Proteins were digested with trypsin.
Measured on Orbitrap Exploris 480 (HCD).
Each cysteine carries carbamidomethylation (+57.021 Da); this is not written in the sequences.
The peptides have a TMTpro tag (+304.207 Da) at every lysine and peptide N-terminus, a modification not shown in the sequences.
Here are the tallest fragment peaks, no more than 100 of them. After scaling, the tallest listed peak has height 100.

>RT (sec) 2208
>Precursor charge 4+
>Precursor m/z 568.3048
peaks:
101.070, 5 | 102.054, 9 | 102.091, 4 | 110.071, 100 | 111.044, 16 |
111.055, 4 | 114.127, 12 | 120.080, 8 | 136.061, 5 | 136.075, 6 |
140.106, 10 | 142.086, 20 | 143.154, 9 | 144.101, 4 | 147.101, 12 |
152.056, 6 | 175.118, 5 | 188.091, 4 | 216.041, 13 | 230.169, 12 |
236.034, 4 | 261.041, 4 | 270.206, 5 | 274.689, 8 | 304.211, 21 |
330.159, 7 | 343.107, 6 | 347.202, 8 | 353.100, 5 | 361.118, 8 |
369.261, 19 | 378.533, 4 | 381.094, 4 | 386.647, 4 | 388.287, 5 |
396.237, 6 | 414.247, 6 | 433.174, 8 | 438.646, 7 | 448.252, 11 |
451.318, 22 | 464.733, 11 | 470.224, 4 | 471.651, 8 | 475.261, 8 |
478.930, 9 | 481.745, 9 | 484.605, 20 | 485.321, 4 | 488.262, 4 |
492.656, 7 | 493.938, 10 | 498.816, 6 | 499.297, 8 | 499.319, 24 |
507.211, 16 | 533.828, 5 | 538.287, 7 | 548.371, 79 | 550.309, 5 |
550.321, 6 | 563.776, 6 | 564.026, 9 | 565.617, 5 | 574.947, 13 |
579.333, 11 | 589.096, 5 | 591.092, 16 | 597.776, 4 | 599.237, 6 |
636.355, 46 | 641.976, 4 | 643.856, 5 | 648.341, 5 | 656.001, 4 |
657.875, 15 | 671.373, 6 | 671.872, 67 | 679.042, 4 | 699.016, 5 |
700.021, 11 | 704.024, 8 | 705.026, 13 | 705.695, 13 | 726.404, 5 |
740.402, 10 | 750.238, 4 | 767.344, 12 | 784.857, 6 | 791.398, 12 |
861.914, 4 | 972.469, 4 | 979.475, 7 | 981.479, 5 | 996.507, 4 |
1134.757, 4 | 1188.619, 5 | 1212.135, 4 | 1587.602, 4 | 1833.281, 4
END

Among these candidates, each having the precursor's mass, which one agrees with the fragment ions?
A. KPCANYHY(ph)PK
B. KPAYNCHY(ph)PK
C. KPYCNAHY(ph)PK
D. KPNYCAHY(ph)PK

Choice C, KPYCNAHY(ph)PK. Matches (b and y ions) = 12 for A, 12 for B, 15 for C and 13 for D.

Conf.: 0.99
Peaks accounted for: {"451.318": "y1", "548.371": "y2", "274.689": "y2^2+", "791.398": "y3", "464.733": "y4^2+", "767.344": "y9^2+", "369.261": "b1^2+", "499.319": "b3^2+", "579.333": "b4^2+", "636.355": "b5^2+", "671.872": "b6^2+", "740.402": "b7^2+", "493.938": "b7^3+", "861.914": "b8^2+", "574.947": "b8^3+", "353.100": "HY(ph)-28 internal", "381.094": "HY(ph) internal", "110.071": "immonium H", "136.075": "immonium Y", "216.041": "immonium Y(ph)"}